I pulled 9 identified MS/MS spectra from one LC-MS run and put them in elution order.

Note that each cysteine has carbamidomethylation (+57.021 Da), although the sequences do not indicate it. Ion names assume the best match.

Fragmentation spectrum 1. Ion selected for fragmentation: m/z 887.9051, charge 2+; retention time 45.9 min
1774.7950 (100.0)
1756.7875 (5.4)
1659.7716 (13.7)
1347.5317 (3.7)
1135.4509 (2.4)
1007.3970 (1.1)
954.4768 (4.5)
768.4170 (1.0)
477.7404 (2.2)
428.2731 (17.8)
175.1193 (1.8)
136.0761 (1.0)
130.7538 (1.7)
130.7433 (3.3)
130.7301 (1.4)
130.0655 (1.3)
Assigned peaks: 175.12 (y1) | 428.27 (y3) | 477.74 (y9++) | 768.42 (y7) | 954.48 (y9) | 1007.40 (b10) | 1135.45 (b12) | 1347.53 (b14) | 1659.77 (y16) | 1774.80 (parent)
Possible peptides: {"DFLGSGEDGEGAPDPRR": 0.90}
Mass error: +2.2 ppm
Explained intensity: 91%
Bonds covered: 6 of 16
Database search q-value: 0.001
Observed mass: 1773.796 Da
Order taken from the database: F2-D8, G9-E10, G11-A12, P13-D14, P15-R16

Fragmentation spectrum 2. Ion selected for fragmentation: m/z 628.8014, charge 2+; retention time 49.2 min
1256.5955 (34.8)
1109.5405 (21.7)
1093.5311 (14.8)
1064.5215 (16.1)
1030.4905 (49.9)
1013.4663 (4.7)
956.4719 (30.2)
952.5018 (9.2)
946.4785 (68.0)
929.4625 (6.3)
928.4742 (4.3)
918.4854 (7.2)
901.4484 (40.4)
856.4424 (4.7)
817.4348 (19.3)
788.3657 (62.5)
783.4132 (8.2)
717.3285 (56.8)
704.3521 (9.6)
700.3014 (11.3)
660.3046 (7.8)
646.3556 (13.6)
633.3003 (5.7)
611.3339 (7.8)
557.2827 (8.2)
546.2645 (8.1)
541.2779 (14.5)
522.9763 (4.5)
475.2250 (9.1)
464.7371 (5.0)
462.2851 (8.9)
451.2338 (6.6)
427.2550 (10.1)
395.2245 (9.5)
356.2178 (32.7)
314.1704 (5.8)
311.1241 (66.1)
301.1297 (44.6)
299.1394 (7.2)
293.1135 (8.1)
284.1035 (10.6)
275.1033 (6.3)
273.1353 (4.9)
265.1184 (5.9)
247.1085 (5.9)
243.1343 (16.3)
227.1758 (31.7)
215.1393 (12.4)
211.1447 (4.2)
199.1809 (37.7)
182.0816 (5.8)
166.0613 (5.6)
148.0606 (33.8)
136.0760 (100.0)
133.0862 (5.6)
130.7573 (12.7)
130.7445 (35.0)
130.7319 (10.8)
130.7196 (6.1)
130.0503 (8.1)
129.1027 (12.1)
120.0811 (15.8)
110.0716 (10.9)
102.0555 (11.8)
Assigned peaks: 102.06 (imm E) | 110.07 (imm H) | 120.08 (imm F) | 130.05 (y1-H2O) | 136.08 (imm Y) | 148.06 (y1) | 215.14 (internal LE-CO) | 243.13 (internal LE) | 273.14 (a2) | 293.11 (y2-H2O) | 301.13 (b2) | 311.12 (y2) | 464.74 (b7-H2O++) | 546.26 (b8-H2O++) | 557.28 (b4) | 704.35 (b5) | 817.43 (b6) | 918.49 (a7) | 928.47 (b7-H2O) | 946.48 (b7) | 956.47 (y7) | 1093.53 (y8) | 1109.54 (b8) | 1256.60 (parent)
Possible peptides: {"YHKQFLEYE": 0.99}
Mass error: +0.7 ppm
Explained intensity: 48%
Bonds covered: 7 of 8
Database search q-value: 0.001
Observed mass: 1255.588 Da
Order taken from the database: K3-Q4

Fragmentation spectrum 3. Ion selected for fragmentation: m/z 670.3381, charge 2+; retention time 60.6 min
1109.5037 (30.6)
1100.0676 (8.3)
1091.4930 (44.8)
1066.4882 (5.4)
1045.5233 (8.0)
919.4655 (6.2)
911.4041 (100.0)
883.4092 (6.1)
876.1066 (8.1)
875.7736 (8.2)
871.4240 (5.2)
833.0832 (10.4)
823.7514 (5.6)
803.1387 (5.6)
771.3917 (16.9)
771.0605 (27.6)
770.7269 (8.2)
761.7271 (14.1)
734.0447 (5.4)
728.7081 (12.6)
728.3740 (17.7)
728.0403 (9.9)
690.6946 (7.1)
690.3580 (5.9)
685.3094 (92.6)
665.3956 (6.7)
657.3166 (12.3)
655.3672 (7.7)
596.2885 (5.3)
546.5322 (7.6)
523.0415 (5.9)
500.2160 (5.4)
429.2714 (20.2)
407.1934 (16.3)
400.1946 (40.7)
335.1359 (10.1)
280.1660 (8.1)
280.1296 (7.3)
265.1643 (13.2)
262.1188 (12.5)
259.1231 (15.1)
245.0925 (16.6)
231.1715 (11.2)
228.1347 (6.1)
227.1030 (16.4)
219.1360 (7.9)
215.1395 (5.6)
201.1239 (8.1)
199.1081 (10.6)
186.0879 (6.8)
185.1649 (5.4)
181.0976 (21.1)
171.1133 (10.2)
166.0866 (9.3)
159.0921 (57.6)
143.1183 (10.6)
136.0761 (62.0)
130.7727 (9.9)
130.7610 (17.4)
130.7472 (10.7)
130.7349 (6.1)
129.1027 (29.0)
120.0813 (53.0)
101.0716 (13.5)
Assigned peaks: 231.17 (y2) | 400.19 (b4) | 429.27 (y4) | 655.37 (y6) | 657.32 (a7) | 685.31 (b7) | 883.41 (a9) | 911.40 (b9) | 1091.49 (b11-H2O) | 1109.50 (b11)
Possible peptides: {"RGADPGMPEPTVL": 0.90}
Mass error: +1.1 ppm
Explained intensity: 34%
Bonds covered: 4 of 12
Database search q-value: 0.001
Observed mass: 1338.662 Da
Order taken from the database: R1-D4, P5-M7, P8-E9, P10-T11, V12-L13

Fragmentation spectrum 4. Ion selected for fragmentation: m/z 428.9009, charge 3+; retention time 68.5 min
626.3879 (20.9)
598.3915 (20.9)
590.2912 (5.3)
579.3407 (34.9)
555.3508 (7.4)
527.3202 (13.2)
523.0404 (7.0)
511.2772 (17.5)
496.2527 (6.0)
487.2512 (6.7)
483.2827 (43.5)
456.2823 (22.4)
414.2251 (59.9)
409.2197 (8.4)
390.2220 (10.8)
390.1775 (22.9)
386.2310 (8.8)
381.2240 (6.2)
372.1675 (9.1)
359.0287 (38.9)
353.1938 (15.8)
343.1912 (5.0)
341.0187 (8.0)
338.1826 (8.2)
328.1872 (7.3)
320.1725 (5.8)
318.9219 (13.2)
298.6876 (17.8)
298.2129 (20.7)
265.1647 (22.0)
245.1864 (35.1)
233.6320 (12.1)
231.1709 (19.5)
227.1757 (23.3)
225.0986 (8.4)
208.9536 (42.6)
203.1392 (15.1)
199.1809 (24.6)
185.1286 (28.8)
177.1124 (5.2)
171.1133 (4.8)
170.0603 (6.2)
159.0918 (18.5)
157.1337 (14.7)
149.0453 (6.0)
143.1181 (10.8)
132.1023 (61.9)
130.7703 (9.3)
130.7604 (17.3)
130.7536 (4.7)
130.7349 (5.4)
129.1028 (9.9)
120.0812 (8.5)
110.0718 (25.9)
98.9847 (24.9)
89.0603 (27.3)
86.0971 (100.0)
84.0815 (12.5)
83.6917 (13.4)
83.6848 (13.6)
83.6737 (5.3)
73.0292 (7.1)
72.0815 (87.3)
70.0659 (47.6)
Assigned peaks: 70.07 (imm P) | 86.10 (imm L/I) | 110.07 (imm H) | 120.08 (imm F) | 159.09 (imm W) | 320.17 (internal SIH-H2O) | 338.18 (internal SIH) | 343.19 (b2) | 372.17 (y3-H2O) | 386.23 (a3) | 390.18 (y3) | 409.22 (internal ASIH) | 414.23 (b3) | 483.28 (a4) | 511.28 (b4) | 590.29 (y5)
Possible peptides: {"WRAPIASIHSF": 0.95}
Mass error: +2.6 ppm
Explained intensity: 32%
Bonds covered: 5 of 10
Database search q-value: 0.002
Observed mass: 1283.681 Da
Order taken from the database: W1-R2, I5-A6, S7-I8, H9-F11

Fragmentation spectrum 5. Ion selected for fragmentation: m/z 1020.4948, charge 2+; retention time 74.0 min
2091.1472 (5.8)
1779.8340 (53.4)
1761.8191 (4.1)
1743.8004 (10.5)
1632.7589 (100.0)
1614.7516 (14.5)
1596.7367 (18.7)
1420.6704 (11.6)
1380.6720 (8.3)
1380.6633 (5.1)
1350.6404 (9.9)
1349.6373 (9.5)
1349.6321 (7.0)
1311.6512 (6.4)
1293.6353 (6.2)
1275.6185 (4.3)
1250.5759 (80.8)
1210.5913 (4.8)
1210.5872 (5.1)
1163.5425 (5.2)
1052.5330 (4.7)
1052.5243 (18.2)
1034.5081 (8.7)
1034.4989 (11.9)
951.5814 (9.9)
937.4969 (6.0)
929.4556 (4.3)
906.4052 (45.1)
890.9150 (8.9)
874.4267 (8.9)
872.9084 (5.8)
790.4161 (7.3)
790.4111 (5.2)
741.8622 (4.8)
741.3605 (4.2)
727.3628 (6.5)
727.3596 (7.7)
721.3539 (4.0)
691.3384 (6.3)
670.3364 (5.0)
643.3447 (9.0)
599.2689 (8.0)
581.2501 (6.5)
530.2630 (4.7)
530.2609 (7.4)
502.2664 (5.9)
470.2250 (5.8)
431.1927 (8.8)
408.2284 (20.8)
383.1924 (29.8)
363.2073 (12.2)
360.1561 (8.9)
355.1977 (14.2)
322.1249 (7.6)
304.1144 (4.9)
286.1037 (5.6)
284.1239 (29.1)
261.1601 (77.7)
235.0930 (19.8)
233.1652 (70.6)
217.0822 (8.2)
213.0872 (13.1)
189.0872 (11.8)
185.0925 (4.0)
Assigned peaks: 185.09 (internal PD-CO) | 189.09 (internal TS) | 213.09 (internal PD) | 217.08 (y2-H2O) | 233.17 (a2) | 235.09 (y2) | 261.16 (b2) | 284.12 (internal PDA) | 304.11 (y3-H2O) | 322.12 (y3) | 355.20 (internal EKP) | 360.16 (internal FPD) | 383.19 (internal PDAV) | 408.23 (b3) | 431.19 (internal FPDA) | 470.23 (internal PDAVS) | 599.27 (internal PDAVSE) | 691.34 (b6) | 790.41 (b7) | 906.41 (y9) | 1034.50 (y10) | 1163.54 (y11) | 1250.58 (y12) | 1349.64 (y13) | 1350.64 (y13 isotope) | 1420.67 (y14) | 1614.75 (y16-H2O) | 1632.76 (y16) | 1761.82 (y17-H2O) | 1779.83 (y17)
Possible peptides: {"FLFPDAVSEKPLDGTTSTD": 0.99}
Mass error: +0.7 ppm
Explained intensity: 74%
Bonds covered: 10 of 18
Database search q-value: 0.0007
Observed mass: 2038.975 Da
Order taken from the database: F1-L2, P4-D5, P11-T16, T18-D19

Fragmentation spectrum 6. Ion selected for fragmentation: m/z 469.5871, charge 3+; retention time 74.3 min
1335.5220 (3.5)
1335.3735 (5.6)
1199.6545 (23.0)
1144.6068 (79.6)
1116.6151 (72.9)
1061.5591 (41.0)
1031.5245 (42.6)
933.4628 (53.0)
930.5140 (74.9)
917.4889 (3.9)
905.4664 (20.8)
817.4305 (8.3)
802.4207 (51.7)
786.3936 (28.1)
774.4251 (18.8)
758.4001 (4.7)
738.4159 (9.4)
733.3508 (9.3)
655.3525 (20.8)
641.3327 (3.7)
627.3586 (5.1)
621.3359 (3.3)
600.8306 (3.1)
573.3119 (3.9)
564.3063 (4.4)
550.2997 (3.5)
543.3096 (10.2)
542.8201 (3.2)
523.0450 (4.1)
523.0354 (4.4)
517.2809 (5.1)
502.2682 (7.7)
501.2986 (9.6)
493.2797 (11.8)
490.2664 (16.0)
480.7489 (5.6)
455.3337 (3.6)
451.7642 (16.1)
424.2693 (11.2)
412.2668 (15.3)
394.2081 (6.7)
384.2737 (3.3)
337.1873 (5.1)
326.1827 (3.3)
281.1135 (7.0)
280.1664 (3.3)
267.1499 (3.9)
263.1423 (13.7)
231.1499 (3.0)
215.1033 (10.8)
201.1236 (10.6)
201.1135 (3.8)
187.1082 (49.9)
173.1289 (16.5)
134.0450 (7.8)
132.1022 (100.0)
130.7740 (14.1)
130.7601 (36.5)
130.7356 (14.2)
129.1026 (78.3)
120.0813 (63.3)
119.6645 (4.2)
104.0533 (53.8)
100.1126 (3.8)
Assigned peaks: 104.05 (imm M) | 120.08 (imm F) | 132.10 (y1) | 187.11 (a2) | 215.10 (b2) | 263.14 (y2) | 412.27 (internal ARAL) | 480.75 (b9++) | 490.27 (b4) | 733.35 (b7) | 917.49 (y9) | 1031.52 (b10) | 1116.62 (a11) | 1144.61 (b11)
Possible peptides: {"DVKFGADARALML": 0.98}
Mass error: +0.5 ppm
Explained intensity: 43%
Bonds covered: 7 of 12
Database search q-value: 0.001
Observed mass: 1405.739 Da
Order taken from the database: D1-V2, K3-F4, G5-D7, A8-R9

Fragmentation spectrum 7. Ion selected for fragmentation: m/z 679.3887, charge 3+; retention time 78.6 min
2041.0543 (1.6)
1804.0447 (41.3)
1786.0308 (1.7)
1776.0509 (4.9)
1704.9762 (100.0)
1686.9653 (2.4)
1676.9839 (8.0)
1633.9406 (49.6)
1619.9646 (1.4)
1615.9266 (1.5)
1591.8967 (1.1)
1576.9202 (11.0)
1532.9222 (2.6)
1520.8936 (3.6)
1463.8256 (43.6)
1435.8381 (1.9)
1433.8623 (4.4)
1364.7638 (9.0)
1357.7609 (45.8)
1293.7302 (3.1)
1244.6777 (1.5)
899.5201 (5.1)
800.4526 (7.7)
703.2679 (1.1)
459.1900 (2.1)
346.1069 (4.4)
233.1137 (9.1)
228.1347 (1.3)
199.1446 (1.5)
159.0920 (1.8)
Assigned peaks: 199.14 (internal VV) | 228.13 (internal GAV) | 233.11 (y2) | 1293.73 (b14) | 1364.76 (b15) | 1435.84 (a16) | 1463.83 (b16) | 1576.92 (b17) | 1615.93 (b18-H2O) | 1633.94 (b18) | 1676.98 (a19) | 1686.97 (b19-H2O) | 1704.98 (b19) | 1776.05 (a20) | 1786.03 (b20-H2O) | 1804.04 (b20)
Possible peptides: {"SPSPKAGAATGRIVAVIGAVVD": 0.90}
Mass error: +0.8 ppm
Explained intensity: 78%
Bonds covered: 7 of 21
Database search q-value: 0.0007
Observed mass: 2035.144 Da
Order taken from the database: S1-V14, V21-D22

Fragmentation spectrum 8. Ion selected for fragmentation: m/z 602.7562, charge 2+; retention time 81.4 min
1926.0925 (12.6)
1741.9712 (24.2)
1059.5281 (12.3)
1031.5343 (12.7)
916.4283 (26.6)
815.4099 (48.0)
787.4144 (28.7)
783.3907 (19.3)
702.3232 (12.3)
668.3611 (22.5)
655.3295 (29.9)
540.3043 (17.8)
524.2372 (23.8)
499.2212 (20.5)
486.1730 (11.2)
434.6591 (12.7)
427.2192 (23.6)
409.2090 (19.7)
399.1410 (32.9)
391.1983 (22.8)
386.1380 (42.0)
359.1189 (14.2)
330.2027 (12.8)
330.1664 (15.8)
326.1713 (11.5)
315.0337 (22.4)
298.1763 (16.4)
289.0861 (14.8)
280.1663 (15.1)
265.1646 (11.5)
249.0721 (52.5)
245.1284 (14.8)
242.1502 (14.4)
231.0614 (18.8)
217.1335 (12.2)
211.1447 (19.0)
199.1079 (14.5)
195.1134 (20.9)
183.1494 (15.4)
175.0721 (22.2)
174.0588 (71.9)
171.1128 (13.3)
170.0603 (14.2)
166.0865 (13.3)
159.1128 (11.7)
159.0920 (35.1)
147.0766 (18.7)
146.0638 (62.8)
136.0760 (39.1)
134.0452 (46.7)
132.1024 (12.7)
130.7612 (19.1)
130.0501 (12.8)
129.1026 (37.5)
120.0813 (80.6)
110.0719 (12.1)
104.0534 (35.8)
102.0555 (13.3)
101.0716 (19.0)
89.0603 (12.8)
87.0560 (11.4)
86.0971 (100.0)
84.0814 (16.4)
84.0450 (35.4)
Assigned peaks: 84.05 (imm E-H2O) | 86.10 (imm L/I) | 101.07 (imm Q) | 102.06 (imm E) | 104.05 (imm M) | 134.05 (y1) | 146.06 (a1) | 174.06 (b1) | 231.06 (y2-H2O) | 249.07 (y2) | 280.17 (internal PLS-H2O) | 289.09 (b2) | 298.18 (internal PLS) | 326.17 (internal DPL) | 330.17 (internal LSE) | 359.12 (y3-H2O) | 386.14 (b3) | 427.22 (internal PLSE) | 499.22 (b4) | 540.30 (internal PLSEL) | 668.36 (internal PLSELQ) | 916.43 (y8)
Possible peptides: {"[+42.0106]-MDPLSELQDD": 0.99}
Mass error: +1.1 ppm
Explained intensity: 45%
Bonds covered: 6 of 9
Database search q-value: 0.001
Observed mass: 1203.498 Da
Order taken from the database: S5-Q8

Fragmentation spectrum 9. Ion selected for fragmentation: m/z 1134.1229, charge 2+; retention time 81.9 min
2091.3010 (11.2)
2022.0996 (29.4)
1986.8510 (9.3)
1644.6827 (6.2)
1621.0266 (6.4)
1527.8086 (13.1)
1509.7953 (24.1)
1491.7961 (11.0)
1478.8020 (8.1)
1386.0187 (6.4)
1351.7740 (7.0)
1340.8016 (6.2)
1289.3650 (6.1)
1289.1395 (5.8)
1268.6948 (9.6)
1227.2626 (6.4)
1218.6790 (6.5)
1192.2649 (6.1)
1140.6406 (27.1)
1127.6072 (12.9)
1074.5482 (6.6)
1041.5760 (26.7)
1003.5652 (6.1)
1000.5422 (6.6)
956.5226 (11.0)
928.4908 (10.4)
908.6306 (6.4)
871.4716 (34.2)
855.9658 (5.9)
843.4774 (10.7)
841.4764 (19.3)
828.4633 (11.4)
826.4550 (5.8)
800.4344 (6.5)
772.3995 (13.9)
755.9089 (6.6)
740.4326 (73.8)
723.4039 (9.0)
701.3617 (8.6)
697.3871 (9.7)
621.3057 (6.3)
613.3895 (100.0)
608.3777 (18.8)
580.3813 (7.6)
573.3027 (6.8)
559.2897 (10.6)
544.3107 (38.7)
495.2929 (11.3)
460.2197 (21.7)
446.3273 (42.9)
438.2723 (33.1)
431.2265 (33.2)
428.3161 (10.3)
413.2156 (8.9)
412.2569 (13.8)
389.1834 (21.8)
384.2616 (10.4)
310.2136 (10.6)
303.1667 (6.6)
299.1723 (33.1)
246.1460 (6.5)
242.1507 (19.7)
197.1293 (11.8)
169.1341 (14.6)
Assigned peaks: 169.13 (internal PV-CO) | 197.13 (internal PV) | 242.15 (b3) | 246.15 (y2) | 299.17 (internal QAV) | 303.17 (y3) | 310.21 (internal PVL) | 389.18 (internal PYQ) | 412.26 (internal LQGL) | 413.22 (y4-H2O) | 431.23 (y4) | 438.27 (internal PVLQ) | 460.22 (internal APYQ) | 495.29 (internal PVLQG) | 544.31 (y5) | 559.29 (internal PYQAV) | 573.30 (b6) | 608.38 (internal PVLQGL) | 701.36 (b7) | 723.40 (y7-NH3) | 740.43 (y7) | 772.40 (b8) | 841.48 (y8) | 843.48 (a9) | 871.47 (b9) | 928.49 (b10) | 1041.58 (b11) | 1127.61 (y11) | 1140.64 (b12) | 1268.69 (b13) | 1509.80 (b16-H2O) | 1527.81 (b16) | 2022.10 (b21)
Possible peptides: {"LAGAPYQAVGLVQGTTPVLQGLN": 0.99}
Mass error: -0.4 ppm
Explained intensity: 64%
Bonds covered: 15 of 22
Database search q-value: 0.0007
Observed mass: 2266.231 Da
Order taken from the database: L1-G3, A4-Y6, G14-T15, P17-V18, L22-N23

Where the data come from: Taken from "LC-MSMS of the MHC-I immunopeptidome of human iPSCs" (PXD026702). The sample material stems from Homo sapiens. The study profiles MHC class I-presented peptides of human induced pluripotent stem cells to find pluripotency-associated peptides that could serve as shared tumor-specific antigens. Three iPSC lines were analysed either untreated or after interferon gamma treatment to raise MHC-I levels, each in two technical injections. Recorded for this sample: strain: Fibro-iPSC; material: cells; treatment: untreated; extract: MHC class I immunoprecipitation (W6/32). Protease digestion: not performed. The data come from Q Exactive HF.